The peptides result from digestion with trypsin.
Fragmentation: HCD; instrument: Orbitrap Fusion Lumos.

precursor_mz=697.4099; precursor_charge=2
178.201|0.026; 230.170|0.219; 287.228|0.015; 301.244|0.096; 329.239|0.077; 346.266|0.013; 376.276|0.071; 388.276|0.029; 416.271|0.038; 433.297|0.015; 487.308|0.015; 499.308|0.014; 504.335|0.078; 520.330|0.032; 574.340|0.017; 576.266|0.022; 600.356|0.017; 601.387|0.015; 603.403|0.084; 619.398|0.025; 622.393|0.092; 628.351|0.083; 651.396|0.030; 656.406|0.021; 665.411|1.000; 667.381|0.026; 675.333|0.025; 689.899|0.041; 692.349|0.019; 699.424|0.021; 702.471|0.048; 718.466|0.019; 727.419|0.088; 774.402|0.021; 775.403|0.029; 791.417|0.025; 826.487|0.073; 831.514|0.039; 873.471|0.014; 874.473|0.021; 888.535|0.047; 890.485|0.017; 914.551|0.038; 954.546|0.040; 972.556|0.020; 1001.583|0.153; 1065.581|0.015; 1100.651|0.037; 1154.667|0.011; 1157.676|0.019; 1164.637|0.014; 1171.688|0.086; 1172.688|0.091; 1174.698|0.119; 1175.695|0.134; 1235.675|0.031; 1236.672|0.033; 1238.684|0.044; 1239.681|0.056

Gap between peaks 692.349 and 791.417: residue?
The interval measures 99.068 and matches valine (V), residue mass 99.068.

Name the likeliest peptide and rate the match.
(+229.16)-VSM(+15.99)EVVQK(+229.16)
P(correct): 99%

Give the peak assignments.
665.411 -> parent-CH4SO^2 | 230.170 -> whole tag | 1001.583 -> y7-CH4SO | 301.244 -> a1 | 727.419 -> b5-CH4SO | 603.403 -> y3 | 628.351 -> b4-CH4SO | 504.335 -> y2 | 329.239 -> b1 | 826.487 -> b6-CH4SO | 376.276 -> y1 | 702.471 -> y4 | 954.546 -> b7-CH4SO | 831.514 -> y5 | 416.271 -> b2 | 914.551 -> y6-CH4SO | 388.276 -> a2 | 791.417 -> b5 | 692.349 -> b4 | 890.485 -> b6 | 487.308 -> y2-NH3 | 1065.581 -> y7 | 499.308 -> b3-CH4SO

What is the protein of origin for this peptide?
Quinone oxidoreductase-like protein 1 (Cryzl1, Q921W4), residues 330 to 337.

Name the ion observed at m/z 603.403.
The ion y3 accounts for m/z 603.403: the last 3 residues (VQK), charge 1+.